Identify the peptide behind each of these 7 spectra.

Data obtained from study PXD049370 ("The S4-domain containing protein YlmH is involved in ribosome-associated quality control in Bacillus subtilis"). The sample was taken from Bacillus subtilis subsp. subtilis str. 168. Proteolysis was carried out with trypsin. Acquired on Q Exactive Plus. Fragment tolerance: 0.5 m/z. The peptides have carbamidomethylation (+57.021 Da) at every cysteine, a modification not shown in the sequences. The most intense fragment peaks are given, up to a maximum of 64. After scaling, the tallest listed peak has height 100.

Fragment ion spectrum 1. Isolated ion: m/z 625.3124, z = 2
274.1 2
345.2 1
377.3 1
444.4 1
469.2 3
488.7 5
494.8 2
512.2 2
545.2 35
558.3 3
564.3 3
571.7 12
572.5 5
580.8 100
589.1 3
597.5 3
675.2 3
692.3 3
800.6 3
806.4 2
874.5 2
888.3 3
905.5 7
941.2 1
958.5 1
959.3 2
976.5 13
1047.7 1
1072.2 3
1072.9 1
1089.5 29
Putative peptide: TNSFNQNVALAA [99%]
Explained intensity: 27%
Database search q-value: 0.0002
Source protein: Proteolysis tag peptide encoded by tmRNA Bacil_subti_168 (ssrA, Q5D4Q7)
Precursor neutral mass: 1248.610 Da
Annotation:
- y(4), 345.2
- y(6), 558.3
- y(8), 800.6
- b(5), 564.3
- b(6), 692.3
- b(7), 806.4
- b(8), 905.5
- b(9), 976.5
- b(10), 1089.5
- b(6)-NH3, 675.2
- b(9)-H2O, 958.5

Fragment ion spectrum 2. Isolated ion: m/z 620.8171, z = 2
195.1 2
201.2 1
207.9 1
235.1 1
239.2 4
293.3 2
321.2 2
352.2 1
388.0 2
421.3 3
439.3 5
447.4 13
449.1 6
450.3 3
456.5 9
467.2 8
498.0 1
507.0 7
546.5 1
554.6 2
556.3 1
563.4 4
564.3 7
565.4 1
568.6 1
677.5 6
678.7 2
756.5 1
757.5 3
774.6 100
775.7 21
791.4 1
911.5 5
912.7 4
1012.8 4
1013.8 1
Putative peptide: DITHPINSSTR [99%]
Explained intensity: 80%
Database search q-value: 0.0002
Source protein: Putative septation protein SpoVG (spoVG, P28015)
Precursor neutral mass: 1239.620 Da
Annotation:
- y(7), 774.6
- y(8), 911.5
- y(8)^2, 456.5
- y(9), 1012.8
- y(9)^2, 507.0
- y(10)^2, 563.4
- b(4), 467.2
- y(7)-NH3, 757.5
- y(8)-H2O^2, 447.4
- b(4)-H2O, 449.1
- a(4), 439.3
- y(7) iso1, 775.7
- y(8) iso1, 912.7
- y(9) iso1, 1013.8

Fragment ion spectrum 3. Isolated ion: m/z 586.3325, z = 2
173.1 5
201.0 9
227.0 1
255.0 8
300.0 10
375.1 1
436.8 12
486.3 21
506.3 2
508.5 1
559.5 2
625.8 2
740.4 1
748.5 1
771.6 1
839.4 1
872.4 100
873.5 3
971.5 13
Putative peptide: SLVPDDLVVSK [90%]
Explained intensity: 90%
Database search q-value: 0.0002
Source protein: SPbeta prophage-derived probable integrase/recombinase YopP (yopP, O34336)
Precursor neutral mass: 1170.650 Da
Annotation:
- y(8), 872.4
- y(8)^2, 436.8
- y(9), 971.5
- y(9)^2, 486.3
- b(2), 201.0
- b(3), 300.0
- b(7), 740.4
- b(8), 839.4
- a(2), 173.1
- y(8) iso1, 873.5

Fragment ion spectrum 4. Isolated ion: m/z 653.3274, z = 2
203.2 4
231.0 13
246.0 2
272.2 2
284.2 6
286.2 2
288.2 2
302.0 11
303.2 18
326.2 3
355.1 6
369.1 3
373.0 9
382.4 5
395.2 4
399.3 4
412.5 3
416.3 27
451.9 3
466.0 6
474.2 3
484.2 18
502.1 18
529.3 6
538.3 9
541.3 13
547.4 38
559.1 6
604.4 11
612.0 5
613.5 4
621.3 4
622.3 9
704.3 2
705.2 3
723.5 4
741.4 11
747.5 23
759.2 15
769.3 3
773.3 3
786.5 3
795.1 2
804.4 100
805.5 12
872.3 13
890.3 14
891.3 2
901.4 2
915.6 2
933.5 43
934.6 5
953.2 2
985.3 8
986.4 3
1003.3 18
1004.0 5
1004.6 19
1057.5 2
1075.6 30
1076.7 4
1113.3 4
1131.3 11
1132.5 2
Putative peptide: TEAAEGVTMIQR [98%]
Explained intensity: 84%
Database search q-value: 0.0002
Source protein: Methyl-accepting chemotaxis protein TlpC (tlpC, P39209)
Precursor neutral mass: 1304.640 Da
Annotation:
- y(2), 303.2
- y(3), 416.3
- y(4), 547.4
- y(6), 747.5
- y(7), 804.4
- y(8), 933.5
- y(9), 1004.6
- y(10), 1075.6
- y(10)^2, 538.3
- b(2), 231.0
- b(3), 302.0
- b(4), 373.0
- b(5), 502.1
- b(6), 559.1
- b(8), 759.2
- b(9), 890.3
- b(10), 1003.3
- b(11), 1131.3
- y(2)-NH3, 286.2
- y(3)-NH3, 399.3
- y(7)-H2O, 786.5
- y(10)-H2O, 1057.5
- b(3)-H2O, 284.2
- b(4)-H2O, 355.1
- b(5)-H2O, 484.2
- b(6)-H2O, 541.3
- b(8)-H2O, 741.4
- b(9)-H2O, 872.3
- b(10)-H2O, 985.3
- b(11)-H2O, 1113.3
- a(2), 203.2
- a(5), 474.2
- y(7) iso1, 805.5
- b(9) iso1, 891.3
- y(8) iso1, 934.6
- y(10) iso1, 1076.7
- b(11) iso1, 1132.5

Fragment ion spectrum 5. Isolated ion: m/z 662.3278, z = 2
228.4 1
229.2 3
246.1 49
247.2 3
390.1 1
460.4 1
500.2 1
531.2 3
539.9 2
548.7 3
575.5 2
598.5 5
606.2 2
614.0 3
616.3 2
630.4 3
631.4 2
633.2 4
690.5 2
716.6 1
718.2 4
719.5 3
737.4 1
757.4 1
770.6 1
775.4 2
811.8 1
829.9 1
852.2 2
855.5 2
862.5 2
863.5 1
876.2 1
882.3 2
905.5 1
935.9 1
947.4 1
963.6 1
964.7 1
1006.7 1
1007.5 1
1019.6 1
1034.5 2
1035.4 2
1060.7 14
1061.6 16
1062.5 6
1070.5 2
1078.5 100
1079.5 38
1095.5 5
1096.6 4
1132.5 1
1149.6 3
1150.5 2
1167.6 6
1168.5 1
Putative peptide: RPGMYIGSTDAR [99%]
Explained intensity: 70%
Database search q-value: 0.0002
Source protein: DNA topoisomerase 4 subunit B (parE, Q59192)
Precursor neutral mass: 1322.641 Da
Annotation:
- y(2), 246.1
- y(6), 606.2
- y(7), 719.5
- y(10), 1070.5
- y(11), 1167.6
- b(10), 1078.5
- y(2)-NH3, 229.2
- y(5)-H2O, 531.2
- b(10)-NH3, 1061.6
- b(10)-NH3 iso1, 1062.5
- b(10) iso1, 1079.5
- y(11) iso1, 1168.5

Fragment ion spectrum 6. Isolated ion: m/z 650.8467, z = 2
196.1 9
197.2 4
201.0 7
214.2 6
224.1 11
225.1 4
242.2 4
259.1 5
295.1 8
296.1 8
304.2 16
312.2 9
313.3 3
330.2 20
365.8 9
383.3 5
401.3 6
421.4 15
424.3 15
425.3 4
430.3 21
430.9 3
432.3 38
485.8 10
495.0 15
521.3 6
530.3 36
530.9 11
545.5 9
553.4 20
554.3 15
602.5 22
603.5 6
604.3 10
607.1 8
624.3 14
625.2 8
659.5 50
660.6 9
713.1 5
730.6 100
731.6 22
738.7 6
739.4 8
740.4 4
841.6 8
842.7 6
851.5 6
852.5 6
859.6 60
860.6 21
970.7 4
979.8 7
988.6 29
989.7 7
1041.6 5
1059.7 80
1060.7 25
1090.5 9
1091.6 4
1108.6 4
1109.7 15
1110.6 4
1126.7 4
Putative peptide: QIAEEAGGIKER [99%]
Explained intensity: 74%
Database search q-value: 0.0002
Source protein: Methyl-accepting chemotaxis protein McpC (mcpC, P54576)
Precursor neutral mass: 1299.679 Da
Annotation:
- y(2), 304.2
- y(3), 432.3
- y(4), 545.5
- y(5), 602.5
- y(6), 659.5
- y(7), 730.6
- y(7)^2, 365.8
- y(8), 859.6
- y(8)^2, 430.3
- y(9), 988.6
- y(9)^2, 495.0
- y(10), 1059.7
- y(10)^2, 530.3
- b(2), 242.2
- b(3), 313.3
- b(11), 1126.7
- y(8)-H2O^2, 421.4
- y(9)-H2O, 970.7
- y(10)-H2O, 1041.6
- b(4)-H2O, 424.3
- b(5)-H2O, 553.4
- b(8)-NH3, 739.4
- b(9)-H2O, 851.5
- b(11)-NH3, 1109.7
- y(8)-H2O or a(9), 841.6
- y(5) iso1, 603.5
- y(6) iso1, 660.6
- y(7) iso1, 731.6
- b(8)-NH3 iso1, 740.4
- y(8) iso1, 860.6
- y(9) iso1, 989.7
- y(10) iso1, 1060.7
- b(11)-NH3 iso1, 1110.6

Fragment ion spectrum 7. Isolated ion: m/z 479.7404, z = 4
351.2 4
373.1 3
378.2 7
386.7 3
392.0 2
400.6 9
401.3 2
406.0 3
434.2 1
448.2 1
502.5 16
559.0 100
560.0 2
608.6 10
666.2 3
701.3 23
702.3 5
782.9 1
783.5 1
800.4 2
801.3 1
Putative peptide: VQDENDVLANWEDIKK [90%]
Explained intensity: 82%
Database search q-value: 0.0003
Source protein: Uncharacterized protein YabN (yabN, P37556)
Precursor neutral mass: 1914.932 Da
Annotation:
- y(8)^2, 502.5
- y(9)^2, 559.0
- y(9)^3, 373.1
- y(10)^2, 608.6
- y(10)^3, 406.0
- y(11)^2, 666.2
- b(6), 701.3
- b(6) iso1, 702.3